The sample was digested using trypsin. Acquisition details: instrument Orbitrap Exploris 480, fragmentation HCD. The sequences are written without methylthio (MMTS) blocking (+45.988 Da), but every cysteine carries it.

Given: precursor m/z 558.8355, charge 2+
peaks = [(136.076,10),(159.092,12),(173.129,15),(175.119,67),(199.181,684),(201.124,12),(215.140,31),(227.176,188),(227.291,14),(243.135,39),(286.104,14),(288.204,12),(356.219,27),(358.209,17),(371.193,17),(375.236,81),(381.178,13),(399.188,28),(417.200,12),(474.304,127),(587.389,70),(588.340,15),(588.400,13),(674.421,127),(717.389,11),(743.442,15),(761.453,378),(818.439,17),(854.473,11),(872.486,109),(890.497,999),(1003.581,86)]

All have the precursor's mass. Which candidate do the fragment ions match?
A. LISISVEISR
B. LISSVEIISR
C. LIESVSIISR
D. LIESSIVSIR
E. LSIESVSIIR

Which one? D, LIESSIVSIR.

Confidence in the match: 0.99
Annotation: 173.129: SI-CO internal, 175.119: y_1, 199.181: a_2, 201.124: SI internal, 215.140: IE-CO internal, 227.176: b_2, 243.135: IE internal, 288.204: y_2, 356.219: b_3, 358.209: y_3-NH3, 375.236: y_3, 417.200: IESS internal, 474.304: y_4, 587.389: y_5, 674.421: y_6, 743.442: y_7-H2O, 761.453: y_7, 872.486: y_8-H2O, 890.497: y_8, 1003.581: y_9